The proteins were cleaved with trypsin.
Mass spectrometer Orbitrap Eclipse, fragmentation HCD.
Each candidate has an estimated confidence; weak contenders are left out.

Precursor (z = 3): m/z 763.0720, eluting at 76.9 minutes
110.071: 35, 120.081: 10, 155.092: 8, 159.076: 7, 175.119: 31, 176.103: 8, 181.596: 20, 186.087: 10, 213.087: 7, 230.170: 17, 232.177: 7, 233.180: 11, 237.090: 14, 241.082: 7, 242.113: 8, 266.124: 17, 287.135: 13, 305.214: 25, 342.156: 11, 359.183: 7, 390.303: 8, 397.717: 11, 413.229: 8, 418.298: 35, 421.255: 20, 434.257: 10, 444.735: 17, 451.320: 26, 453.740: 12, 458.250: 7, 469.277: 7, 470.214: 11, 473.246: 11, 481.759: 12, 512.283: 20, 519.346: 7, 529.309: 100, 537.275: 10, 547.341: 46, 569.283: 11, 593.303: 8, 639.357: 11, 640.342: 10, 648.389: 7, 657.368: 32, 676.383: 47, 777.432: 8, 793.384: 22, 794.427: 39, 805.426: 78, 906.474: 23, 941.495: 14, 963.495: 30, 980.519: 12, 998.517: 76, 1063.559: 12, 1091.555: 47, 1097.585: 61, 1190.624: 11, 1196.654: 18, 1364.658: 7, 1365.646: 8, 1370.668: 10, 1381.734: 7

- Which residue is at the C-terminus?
  It is arginine (R).

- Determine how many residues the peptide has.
  Residues: 18.

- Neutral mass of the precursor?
  2286.194 Da. Working: subtract the proton mass 1.00728 from the m/z, then multiply by 3.

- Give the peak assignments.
  175.119 → y1 +R
529.309 → y5
657.368 → y6 +Q
794.427 → y7 +H
397.717 → y7^2+
941.495 → y8 +F
998.517 → y9 +G
1097.585 → y10 +V
1196.654 → y11 +V
1381.734 → y13 +GQ
418.298 → b1 +(tmtpro)-L
547.341 → b2 +E
676.383 → b3 +E
805.426 → b4 +E
906.474 → b5 +T
963.495 → b6 +G
1091.555 → b7 +Q
1190.624 → b8 +V
512.283 → y5-NH3
639.357 → y6-H2O
640.342 → y6-NH3
390.303 → a1
519.346 → a2
648.389 → a3
777.432 → a4
1063.559 → a7
159.076 → internal TG
186.087 → internal GQ
242.113 → internal PGS
266.124 → internal HQ
287.135 → internal TGQ
342.156 → internal GFH
470.214 → internal GFHQ
110.071 → immonium H
120.081 → immonium F
305.214 → cleaved tag

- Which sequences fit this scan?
  (tmtpro)-LEEETGQVVGFHQPGSIR (confidence 0.99)

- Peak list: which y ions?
  y1, y5, y6, y7, y8, y9, y10, y11 and y13.

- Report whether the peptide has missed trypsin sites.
  There are none.